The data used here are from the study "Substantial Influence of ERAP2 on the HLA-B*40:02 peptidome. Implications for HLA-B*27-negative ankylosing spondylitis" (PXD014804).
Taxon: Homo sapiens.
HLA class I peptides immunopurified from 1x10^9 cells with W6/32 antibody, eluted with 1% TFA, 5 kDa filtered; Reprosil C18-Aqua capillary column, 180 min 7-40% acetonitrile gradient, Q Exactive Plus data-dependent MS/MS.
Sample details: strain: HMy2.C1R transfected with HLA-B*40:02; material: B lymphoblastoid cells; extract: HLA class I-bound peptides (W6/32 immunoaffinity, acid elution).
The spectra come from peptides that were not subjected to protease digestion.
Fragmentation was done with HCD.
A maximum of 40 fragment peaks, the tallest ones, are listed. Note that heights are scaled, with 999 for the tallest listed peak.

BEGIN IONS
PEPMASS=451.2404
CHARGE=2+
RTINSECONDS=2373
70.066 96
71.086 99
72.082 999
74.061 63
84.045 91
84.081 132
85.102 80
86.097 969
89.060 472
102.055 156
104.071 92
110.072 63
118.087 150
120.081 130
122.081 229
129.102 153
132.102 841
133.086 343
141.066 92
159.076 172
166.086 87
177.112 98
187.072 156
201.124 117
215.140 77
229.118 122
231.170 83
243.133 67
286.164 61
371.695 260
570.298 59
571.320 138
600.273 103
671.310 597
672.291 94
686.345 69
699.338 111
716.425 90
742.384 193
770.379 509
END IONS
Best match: GEGRAEAVL
Probability: 0.90
Other candidates: GEQERAVI, probability 0.10
Modified residues: none
Molecular formula: C37H64N12O14
Calculated mass: 900.4665 Da
Precursor mass error: -0.3 ppm
Bonds covered: 4 of 8
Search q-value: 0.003
Protein match: DNA polymerase delta catalytic subunit (POLD1, P28340)
Position in protein: 975-983
Taxon: Homo sapiens
Observed mass: 900.466 Da
Fragment matches for the first candidate:
  72.082 imm. V
  84.045 imm. E-H2O
  86.097 imm. L/I
  102.055 imm. E
  132.102 y1
  159.076 a2
  187.072 b2
  231.170 y2
  600.273 b6
  671.310 b7
  742.384 a8
  770.379 b8